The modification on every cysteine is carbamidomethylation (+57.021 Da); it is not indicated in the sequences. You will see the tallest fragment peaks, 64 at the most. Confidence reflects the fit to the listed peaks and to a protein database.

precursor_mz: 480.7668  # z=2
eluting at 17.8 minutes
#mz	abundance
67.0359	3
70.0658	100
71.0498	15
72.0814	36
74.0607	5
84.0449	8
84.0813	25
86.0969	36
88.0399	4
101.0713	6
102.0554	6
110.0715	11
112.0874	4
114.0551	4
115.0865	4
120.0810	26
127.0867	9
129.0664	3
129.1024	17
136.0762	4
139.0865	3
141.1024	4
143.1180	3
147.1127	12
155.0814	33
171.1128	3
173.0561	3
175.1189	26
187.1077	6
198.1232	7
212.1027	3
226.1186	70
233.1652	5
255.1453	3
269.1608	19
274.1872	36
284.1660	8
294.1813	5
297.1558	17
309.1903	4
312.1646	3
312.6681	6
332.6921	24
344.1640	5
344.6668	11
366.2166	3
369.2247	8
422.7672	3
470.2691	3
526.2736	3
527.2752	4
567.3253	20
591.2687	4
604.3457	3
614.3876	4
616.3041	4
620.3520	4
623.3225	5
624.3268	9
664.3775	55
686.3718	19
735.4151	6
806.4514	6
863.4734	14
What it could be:
#1 PGAAPPTPPR	confident, 99%
PTMs: none | Error: +0.2 ppm | Bonds covered: 8 of 9 | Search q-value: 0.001 | Stretches of unproven order: none
Matched peaks: immonium P at 70.0658, immonium T at 74.0607, internal GA-CO at 101.0713, immonium R-NH3 at 112.0874, a2+ at 127.0867, internal GA at 129.0664, b2+ at 155.0814, y1+ at 175.1189, a3+ at 198.1232, b3+ at 226.1186, y2-NH3+ at 255.1453, a4+ at 269.1608, y5++ at 284.1660, b4+ at 297.1558, y6++ at 332.6921, y3+ at 369.2247, y4+ at 470.2691, y5+ at 567.3253, y6+ at 664.3775, y7+ at 735.4151, y8+ at 806.4514, y9+ at 863.4734

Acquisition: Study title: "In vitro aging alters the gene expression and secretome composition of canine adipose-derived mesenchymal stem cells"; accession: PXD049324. The sample originates from Canis lupus familiaris. Conditions of this sample: strain: adipose-derived mesenchymal stem cells; material: secretome (conditioned culture medium); health: healthy donor; medium: serum-free DMEM low glucose, 48 h; extract: TCA/deoxycholate protein precipitation, trypsin digest. Digestion enzyme: trypsin. Run on Q Exactive Plus.